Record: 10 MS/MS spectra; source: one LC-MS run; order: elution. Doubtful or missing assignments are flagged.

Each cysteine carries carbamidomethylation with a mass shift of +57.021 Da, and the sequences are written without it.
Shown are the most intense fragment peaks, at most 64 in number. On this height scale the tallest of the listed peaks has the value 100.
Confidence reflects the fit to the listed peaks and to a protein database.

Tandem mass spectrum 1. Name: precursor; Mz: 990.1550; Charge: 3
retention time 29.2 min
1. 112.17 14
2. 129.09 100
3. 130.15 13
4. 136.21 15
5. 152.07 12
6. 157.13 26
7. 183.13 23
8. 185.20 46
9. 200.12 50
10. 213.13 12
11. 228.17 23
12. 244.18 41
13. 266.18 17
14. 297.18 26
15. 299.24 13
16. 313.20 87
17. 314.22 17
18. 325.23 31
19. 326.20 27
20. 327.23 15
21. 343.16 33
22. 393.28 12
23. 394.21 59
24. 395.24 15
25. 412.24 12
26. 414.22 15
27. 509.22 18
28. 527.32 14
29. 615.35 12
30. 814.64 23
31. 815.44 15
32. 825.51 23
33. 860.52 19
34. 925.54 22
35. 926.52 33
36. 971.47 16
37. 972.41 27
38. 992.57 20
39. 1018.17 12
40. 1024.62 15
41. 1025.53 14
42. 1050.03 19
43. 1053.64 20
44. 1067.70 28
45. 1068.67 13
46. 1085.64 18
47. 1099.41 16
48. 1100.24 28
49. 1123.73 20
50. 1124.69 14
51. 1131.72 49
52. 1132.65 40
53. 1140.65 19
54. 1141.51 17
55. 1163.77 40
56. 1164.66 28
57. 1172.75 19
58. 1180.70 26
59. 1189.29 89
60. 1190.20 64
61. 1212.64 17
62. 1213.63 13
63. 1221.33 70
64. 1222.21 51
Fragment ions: 313.20 = b3 | 1221.33 = y22^2+ | 394.21 = b4-H2O | 185.20 = b2 | 244.18 = y2 | 343.16 = y3 | 325.23 = y3-H2O | 157.13 = a2 or b3^2+ | 814.64 = y22^3+ | 925.54 = y16^2+ | 1172.75 = y21^2+ | 509.22 = b5-H2O or b10^2+ | 1024.62 = y18^2+ | 395.24 = b4-H2O 13C | 527.32 = b5 | 412.24 = b4 | 615.35 = y6
ID: LAQVDPPAQPTM[Oxidation]ETQDRVETENTGVKP selected as M+1, probability 90%
Molecular formula: C124H203N35O47S; Theoretical neutral mass: 2966.4291 Da; Source protein: Cardiolipin synthase B (clsB, P0AA85); Residues whose order the peaks leave open: L1-A2, P7-Q9, P10-T11, M12-E21, N22-G24, K26-P27

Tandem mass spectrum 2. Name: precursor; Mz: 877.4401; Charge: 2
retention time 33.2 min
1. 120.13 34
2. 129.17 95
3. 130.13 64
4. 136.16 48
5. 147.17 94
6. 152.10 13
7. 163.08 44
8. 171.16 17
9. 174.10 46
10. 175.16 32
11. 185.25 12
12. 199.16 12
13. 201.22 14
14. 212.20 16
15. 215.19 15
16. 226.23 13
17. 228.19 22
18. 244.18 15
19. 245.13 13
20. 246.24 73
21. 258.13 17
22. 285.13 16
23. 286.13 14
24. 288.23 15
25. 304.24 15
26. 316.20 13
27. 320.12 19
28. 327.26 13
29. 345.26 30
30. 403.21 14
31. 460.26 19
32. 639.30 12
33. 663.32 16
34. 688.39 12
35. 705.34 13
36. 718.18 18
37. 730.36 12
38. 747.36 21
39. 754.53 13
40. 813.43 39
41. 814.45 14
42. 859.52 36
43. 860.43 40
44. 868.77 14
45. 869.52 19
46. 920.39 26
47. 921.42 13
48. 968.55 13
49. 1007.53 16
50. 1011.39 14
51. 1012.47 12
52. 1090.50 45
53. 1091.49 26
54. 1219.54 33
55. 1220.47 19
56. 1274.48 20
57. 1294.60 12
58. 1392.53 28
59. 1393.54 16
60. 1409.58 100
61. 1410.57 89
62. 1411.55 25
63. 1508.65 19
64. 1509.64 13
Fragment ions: 1409.58 = b12 | 129.17 = y1-H2O | 147.17 = y1 | 1410.57 = b12 13C | 246.24 = y2 | 136.16 = Y immonium | 163.08 = a1 | 345.26 = y3 | 1392.53 = b12-NH3 | 228.19 = y2-H2O | 747.36 = b6 or y7 | 320.12 = b2 | 460.26 = y4 | 1508.65 = b13 | 718.18 = y13^2+ | 1393.54 = b12-NH3 13C | 1007.53 = y9 or b8 | 868.77 = precursor-H2O^2+ | 327.26 = y3-H2O | 1509.64 = b13 13C | 705.34 = b12^2+ | 1294.60 = b11 | 730.36 = b6-NH3
ID: W[Trp->Kynurenin]EGITRPYSAEDVVK, probability 90%
Molecular formula: C78H120N20O26; Theoretical neutral mass: 1752.8683 Da; Precursor error: -1.5 ppm; Source protein: Isocitrate lyase (aceA, P0A9G6); Residues whose order the peaks leave open: W1-E2, G3-E11

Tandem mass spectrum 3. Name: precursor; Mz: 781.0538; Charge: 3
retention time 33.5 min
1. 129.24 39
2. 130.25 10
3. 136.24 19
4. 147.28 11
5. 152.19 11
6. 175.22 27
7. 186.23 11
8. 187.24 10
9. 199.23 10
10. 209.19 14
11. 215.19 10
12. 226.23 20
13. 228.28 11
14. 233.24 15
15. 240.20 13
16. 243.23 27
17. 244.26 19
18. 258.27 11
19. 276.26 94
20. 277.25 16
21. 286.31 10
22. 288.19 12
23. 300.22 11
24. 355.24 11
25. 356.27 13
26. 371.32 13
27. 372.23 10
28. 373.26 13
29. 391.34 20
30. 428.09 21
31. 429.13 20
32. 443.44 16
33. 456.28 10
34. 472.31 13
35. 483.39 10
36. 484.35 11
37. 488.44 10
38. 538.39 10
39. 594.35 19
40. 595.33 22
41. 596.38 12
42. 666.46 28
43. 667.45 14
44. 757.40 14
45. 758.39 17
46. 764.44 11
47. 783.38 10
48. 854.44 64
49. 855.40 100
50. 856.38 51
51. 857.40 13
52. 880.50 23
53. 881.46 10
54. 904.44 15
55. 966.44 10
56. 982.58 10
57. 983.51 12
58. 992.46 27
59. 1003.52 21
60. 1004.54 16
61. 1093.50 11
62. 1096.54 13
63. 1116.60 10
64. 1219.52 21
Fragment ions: 855.40 = y7 | 276.26 = y2 | 856.38 = y7 13C | 175.22 = y1 | 243.23 = b3 | 595.33 = y5 | 1003.52 = b11 | 391.34 = y3 | 226.23 = b3-NH3 | 136.24 = Y immonium | 758.39 = y6 | 1004.54 = b11 13C | 443.44 = b5 | 904.44 = b10 | 373.26 = y3-H2O | 983.51 = y8 | 258.27 = y2-H2O | 186.23 = b2 | 1116.60 = b12 | 215.19 = a3 | 538.39 = y4
ID: GKGTVSTESGVLNQQPYGFN[Deamidated]TR, probability 98%
Molecular formula: C100H157N29O36; Theoretical neutral mass: 2340.1346 Da; Precursor error: +2.1 ppm; Source protein: Peroxiredoxin OsmC (osmC, P0C0L2); Residues whose order the peaks leave open: G1-K2, T4-V5, S6-G10, N13-Q14

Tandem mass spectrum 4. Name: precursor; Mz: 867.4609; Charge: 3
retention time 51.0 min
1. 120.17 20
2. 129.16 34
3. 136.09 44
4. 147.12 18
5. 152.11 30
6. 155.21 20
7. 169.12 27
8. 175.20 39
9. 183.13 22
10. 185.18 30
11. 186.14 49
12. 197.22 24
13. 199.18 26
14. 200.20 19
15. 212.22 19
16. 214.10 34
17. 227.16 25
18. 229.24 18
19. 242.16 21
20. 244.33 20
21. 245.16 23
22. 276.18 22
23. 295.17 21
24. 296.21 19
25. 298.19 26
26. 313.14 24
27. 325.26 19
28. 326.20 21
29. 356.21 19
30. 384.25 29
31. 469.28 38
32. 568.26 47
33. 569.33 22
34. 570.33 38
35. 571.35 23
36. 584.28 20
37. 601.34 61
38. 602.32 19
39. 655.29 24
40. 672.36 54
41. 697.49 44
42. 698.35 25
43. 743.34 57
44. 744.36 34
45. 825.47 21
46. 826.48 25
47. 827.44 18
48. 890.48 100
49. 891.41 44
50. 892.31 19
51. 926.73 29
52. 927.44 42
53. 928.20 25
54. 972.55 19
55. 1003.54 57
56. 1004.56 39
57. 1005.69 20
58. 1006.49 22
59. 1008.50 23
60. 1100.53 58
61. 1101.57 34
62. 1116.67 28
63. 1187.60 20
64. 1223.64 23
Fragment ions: 890.48 = y8 | 601.34 = y5 | 1100.53 = b9 | 743.34 = y7 | 1003.54 = y9 | 672.36 = y6 | 568.26 = b5 | 891.41 = y8 13C | 697.49 = b6 | 175.20 = y1 | 1004.56 = y9 13C | 469.28 = b4 | 744.36 = y7 13C | 129.16 = a1 | 1101.57 = b9 13C | 1116.67 = y10 | 698.35 = b6 13C | 655.29 = y6-NH3 | 569.33 = b5 13C | 276.18 = y2 | 825.47 = b7 | 1187.60 = y11 | 584.28 = y5-NH3 | 120.17 = F immonium | 972.55 = b8 | 356.21 = b3 | 602.32 = y5 13C
ID: RQALVEQM[Oxidation]QPGSAALIFAAPEVTR selected as M+1, probability 98%
Molecular formula: C113H187N33O35S; Theoretical neutral mass: 2598.3588 Da; Source protein: Xaa-Pro aminopeptidase (pepP, P15034); Residues whose order the peaks leave open: R1-A3, P10-A13, P20-V22

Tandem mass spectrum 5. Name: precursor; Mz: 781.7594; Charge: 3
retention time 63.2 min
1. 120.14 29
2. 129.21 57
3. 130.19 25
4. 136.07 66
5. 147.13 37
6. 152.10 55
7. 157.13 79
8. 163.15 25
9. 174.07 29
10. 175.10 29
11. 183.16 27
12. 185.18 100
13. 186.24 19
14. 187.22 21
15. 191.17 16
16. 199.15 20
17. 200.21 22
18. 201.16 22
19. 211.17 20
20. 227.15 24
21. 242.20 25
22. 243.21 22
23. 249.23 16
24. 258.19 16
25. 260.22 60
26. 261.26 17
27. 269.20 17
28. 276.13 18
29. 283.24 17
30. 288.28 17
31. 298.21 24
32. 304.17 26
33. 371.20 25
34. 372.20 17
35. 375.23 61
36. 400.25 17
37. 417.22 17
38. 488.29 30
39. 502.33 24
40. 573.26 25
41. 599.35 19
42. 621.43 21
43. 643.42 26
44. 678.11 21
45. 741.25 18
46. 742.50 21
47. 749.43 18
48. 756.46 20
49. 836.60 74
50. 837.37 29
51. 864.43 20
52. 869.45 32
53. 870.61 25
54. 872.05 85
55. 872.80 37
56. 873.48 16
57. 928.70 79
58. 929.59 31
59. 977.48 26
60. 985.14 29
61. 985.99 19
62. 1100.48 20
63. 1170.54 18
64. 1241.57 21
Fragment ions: 185.18 = b2 | 872.05 = y17^2+ | 928.70 = y18^2+ | 157.13 = a2 | 836.60 = y16^2+ | 375.23 = b3 | 260.22 = y2 | 129.21 = y1-H2O | 147.13 = y1 | 869.45 = b9-H2O | 488.29 = b4 | 985.14 = y19^2+ | 371.20 = y3-H2O | 242.20 = y2-H2O | 502.33 = y4 | 864.43 = b17^2+ | 1100.48 = y10 | 599.35 = y5-H2O
ID: ALW[Trp->Kynurenin]LLAGSASRLPEAGEDLELK, probability 40%; alternatively another sequence or form, probability 60%

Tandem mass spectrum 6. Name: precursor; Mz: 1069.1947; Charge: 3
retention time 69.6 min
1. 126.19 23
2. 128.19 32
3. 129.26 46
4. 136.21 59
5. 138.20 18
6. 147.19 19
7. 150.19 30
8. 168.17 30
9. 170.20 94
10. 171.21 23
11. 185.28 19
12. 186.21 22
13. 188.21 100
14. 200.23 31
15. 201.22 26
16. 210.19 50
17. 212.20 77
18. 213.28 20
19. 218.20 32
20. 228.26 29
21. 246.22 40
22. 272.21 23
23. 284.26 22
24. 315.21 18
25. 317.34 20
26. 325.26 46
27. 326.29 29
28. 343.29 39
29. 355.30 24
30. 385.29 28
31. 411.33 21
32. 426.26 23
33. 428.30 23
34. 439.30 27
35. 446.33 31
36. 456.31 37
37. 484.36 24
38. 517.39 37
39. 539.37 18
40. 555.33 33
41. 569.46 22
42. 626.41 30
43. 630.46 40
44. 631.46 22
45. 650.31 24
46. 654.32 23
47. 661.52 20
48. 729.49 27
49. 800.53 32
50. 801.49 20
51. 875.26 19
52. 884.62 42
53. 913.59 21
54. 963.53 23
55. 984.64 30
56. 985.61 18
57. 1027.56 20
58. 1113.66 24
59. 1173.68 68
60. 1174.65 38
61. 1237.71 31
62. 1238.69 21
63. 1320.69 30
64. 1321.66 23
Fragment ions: 136.21 = Y immonium | 129.26 = b3^2+ or y1-H2O | 884.62 = y18^2+ | 246.22 = y2 | 630.46 = y6 | 517.39 = y5 | 800.53 = y8 | 446.33 = y4 | 200.23 = b2 | 984.64 = y10 | 228.26 = y2-H2O | 729.49 = y7 | 1113.66 = y11 | 428.30 = y4-H2O | 913.59 = y9 | 317.34 = y3 | 801.49 = y8 13C | 147.19 = y1 | 985.61 = y10 13C
ID: AKGM[Oxidation]NTAVGDEGGYAPNLGSN[Deamidated]AEALAVIAEAVK, probability 45%; alternatively AKGM[Oxidation]NTAVGDEGGYAPN[Deamidated]LGSNAEALAVIAEAVK, probability 35%; alternatively another sequence or form, probability 20%
Localization is not certain.

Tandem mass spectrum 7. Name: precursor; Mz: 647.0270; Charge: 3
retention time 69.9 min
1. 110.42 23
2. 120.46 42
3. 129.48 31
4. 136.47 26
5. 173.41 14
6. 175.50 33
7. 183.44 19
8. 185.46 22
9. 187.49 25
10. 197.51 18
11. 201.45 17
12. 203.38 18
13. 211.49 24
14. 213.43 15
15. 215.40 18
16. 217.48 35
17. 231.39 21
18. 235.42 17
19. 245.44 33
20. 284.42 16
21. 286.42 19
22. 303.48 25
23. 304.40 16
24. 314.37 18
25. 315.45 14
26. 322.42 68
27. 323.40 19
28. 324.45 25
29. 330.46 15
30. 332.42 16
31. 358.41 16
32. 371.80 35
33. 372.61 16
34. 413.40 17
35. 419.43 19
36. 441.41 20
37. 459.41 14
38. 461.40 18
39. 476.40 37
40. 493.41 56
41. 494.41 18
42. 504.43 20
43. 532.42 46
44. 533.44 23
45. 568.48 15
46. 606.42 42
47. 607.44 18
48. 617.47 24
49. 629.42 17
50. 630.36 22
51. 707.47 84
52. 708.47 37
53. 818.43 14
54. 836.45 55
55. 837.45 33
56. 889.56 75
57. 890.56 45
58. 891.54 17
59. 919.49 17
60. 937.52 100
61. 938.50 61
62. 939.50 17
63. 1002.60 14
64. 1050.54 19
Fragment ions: 937.52 = y7 | 707.47 = y5 | 889.56 = b8 | 322.42 = b3 | 938.50 = y7 13C | 493.41 = y3 | 836.45 = y6 | 532.42 = b5 | 890.56 = b8 13C | 606.42 = y4 | 120.46 = F immonium | 708.47 = y5 13C | 371.80 = b7^2+ | 837.45 = y6 13C | 504.43 = a5 | 1050.54 = y8 | 419.43 = b4 | 494.41 = y3 13C | 607.44 = y4 13C | 919.49 = y7-H2O | 1002.60 = b9
ID: LAHPIIPFITETIW[Trp->Kynurenin]QR, probability 90%
Molecular formula: C92H143N23O23; Theoretical neutral mass: 1938.0727 Da; Precursor error: -7.0 ppm; Source protein: Valine--tRNA ligase (valS, Q8XCB3); Residues whose order the peaks leave open: L1-H3, I6-P7, W14-R16

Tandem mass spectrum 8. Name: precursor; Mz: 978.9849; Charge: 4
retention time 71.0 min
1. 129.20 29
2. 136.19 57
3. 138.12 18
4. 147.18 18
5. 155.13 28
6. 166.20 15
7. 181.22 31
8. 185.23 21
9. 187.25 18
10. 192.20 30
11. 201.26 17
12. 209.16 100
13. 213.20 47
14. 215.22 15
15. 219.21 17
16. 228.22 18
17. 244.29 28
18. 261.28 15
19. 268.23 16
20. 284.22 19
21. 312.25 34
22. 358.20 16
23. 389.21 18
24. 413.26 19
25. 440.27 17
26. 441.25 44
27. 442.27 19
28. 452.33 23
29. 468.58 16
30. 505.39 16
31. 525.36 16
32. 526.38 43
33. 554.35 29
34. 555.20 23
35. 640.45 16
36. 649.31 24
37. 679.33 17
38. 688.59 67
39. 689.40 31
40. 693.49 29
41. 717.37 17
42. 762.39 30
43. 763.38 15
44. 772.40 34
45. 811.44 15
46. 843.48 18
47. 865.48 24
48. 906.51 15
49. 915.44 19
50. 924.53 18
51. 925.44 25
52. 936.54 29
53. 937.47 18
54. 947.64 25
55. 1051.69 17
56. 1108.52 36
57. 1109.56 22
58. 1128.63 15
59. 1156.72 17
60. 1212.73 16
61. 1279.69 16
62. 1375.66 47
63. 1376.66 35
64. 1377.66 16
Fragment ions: 209.16 = b2 | 688.59 = y14^2+ | 136.19 = Y immonium | 1375.66 = y14 | 526.38 = y10^2+ | 1108.52 = y11 | 1376.66 = y14 13C | 181.22 = a2 | 762.39 = b7 | 936.54 = y9 | 693.49 = y6 | 129.20 = y1-H2O | 925.44 = b8 | 649.31 = b6 | 865.48 = y8 | 452.33 = y4 | 1109.56 = y11 13C | 937.47 = y9 13C | 147.18 = y1 | 1156.72 = b21^2+ | 1051.69 = y10 | 1279.69 = b12-H2O | 763.38 = b7 13C
ID: AHPDVELYTASIDQGLN[Deamidated]EHGYIIPGLGDAGDKIFGTK, probability 45%; alternatively AHPDVELYTASIDQGLNEHGYIIPGLGDAGDKIFGTK selected as M+1, probability 20%; alternatively AHPDVELYTASIDQ[Deamidated]GLNEHGYIIPGLGDAGDKIFGTK, probability 20%; alternatively another sequence or form, probability 15%
Source protein: Uracil phosphoribosyltransferase (upp, P0A8F2)

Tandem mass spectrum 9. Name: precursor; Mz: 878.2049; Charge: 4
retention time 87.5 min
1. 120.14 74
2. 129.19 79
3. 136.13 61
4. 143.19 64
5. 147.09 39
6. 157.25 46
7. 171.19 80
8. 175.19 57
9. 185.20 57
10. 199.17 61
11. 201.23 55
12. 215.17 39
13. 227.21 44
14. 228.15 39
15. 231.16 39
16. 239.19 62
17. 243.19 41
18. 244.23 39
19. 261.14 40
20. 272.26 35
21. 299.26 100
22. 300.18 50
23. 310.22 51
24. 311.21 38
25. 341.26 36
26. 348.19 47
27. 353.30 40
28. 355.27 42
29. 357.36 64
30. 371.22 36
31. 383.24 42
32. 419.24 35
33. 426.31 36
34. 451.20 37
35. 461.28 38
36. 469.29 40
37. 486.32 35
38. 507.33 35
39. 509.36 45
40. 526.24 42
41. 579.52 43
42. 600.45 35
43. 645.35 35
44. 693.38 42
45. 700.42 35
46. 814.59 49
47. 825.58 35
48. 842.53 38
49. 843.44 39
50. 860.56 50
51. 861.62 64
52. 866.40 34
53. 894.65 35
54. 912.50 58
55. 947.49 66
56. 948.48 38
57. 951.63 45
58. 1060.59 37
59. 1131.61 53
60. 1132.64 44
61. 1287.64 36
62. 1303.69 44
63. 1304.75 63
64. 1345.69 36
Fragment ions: none
ID: unassigned

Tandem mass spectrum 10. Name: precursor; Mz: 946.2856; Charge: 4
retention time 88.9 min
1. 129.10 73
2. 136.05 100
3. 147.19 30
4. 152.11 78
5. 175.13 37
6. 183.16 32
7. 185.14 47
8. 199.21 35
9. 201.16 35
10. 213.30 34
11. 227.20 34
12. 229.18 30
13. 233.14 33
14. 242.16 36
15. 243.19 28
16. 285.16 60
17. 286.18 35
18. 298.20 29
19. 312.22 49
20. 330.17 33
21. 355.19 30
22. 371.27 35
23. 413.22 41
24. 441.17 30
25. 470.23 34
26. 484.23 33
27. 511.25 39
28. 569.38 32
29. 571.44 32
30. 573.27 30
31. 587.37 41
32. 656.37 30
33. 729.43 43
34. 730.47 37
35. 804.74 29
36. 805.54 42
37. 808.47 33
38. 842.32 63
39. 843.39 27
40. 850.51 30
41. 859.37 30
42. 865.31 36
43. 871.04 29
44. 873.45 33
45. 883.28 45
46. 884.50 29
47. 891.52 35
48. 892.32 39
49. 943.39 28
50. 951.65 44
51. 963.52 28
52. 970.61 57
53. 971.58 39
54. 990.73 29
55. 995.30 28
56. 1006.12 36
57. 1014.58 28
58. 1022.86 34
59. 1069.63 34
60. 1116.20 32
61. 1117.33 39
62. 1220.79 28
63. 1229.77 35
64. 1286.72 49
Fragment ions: 970.61 = y9 | 1286.72 = y24^2+ | 951.65 = y18^2+ | 729.43 = y7 | 587.37 = b6 | 971.58 = y9 13C | 175.13 = y1 | 201.16 = a2 | 1229.77 = y23^2+ | 1069.63 = y10 | 470.23 = y4 | 330.17 = b3 | 571.44 = y5 | 1116.20 = y21^2+ | 441.17 = b4-H2O | 229.18 = b2 | 355.19 = y3-H2O | 1220.79 = y23-H2O^2+ | 995.30 = y19^2+
ID: IDTEGALLGNIILQVLESHGVPTVNKVQLGTTPVVR selected as M+1, probability 80%; alternatively IDTEGALLGN[Deamidated]IILQVLESHGVPTVNKVQLGTTPVVR, probability 10%; alternatively IDTEGALLGNIILQ[Deamidated]VLESHGVPTVNKVQLGTTPVVR, probability 5%
The 1 Da shift has two readings: isotope or deamidation.
Source protein: Glycine betaine-binding protein YehZ (yehZ, P33362)

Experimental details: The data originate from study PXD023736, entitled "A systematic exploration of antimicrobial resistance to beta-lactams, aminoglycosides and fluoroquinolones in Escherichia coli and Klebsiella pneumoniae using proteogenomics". Taxonomy: Escherichia coli. Clinical Escherichia coli and Klebsiella pneumoniae isolates were profiled by whole genome sequencing, broth microdilution susceptibility testing and shotgun proteomics to see which antimicrobial resistance proteins can be detected by LC-MS/MS and explain resistance to beta-lactams, aminoglycosides and fluoroquinolones. Protein abundances, including porins, were compared between resistant and susceptible isolates. Sample conditions: material: cell pellet; medium: Mueller-Hinton II broth; time: overnight culture. Proteins were subjected to digestion with trypsin. Measured on Orbitrap Fusion Lumos (HCD). MS2 resolution: low (0.5 m/z tolerance).